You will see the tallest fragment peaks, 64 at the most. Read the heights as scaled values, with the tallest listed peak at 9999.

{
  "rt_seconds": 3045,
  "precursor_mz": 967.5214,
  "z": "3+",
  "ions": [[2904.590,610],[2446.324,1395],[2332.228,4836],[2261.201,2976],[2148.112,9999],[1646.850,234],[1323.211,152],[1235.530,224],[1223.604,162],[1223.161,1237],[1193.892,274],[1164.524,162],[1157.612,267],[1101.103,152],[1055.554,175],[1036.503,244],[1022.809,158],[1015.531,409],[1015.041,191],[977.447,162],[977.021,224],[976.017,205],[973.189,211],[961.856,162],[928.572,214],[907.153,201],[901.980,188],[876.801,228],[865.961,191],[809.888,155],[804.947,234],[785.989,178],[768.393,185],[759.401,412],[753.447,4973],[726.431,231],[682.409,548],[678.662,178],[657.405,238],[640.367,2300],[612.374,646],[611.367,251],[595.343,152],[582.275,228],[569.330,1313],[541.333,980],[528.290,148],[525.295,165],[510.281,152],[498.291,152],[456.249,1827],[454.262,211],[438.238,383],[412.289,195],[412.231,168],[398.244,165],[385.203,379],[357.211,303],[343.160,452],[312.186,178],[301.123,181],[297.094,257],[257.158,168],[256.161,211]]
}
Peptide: AIAEAIAIPTFRPYTANDLIGAEAGGAVK
Certainty: fairly confident
Elemental formula: C131H210N34O40
Monoisotopic mass: 2899.5444 Da
Error: -0.7 ppm
Intensity explained: 77%
Bond coverage: 10 of 28
Protein: Glycerol-3-phosphate dehydrogenase [NAD(P)+] (gpsA, P58141)
Precursor neutral mass: 2899.542 Da
Order not shown by the fragments: A1-A3, P9-F11, P13-L19, G21-K29
Ions assigned: b3 = 256.161, NDL internal = 343.160, y4-NH3 = 357.211, b4 = 385.203, b5-H2O = 438.238, b5 = 456.249, a6 = 541.333, b6 = 569.330, a7 = 612.374, b7 = 640.367, b8 = 753.447, y9 = 759.401, y18++ = 901.980, prec-NH3+++ = 961.856, b19++ = 1015.041, y23-H2O++ = 1157.612, y24++ = 1223.161, y26++ = 1323.211, y17 = 1646.850, y21 = 2148.112, y22 = 2261.201, y23 = 2332.228

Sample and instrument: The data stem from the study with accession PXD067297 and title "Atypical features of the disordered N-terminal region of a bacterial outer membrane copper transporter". Sample source (organism): Caulobacter vibrioides NA1000. Sample details: strain: NA1000; medium: PYE. Peptides were generated by digestion with trypsin. Instrument of acquisition: timsTOF Pro.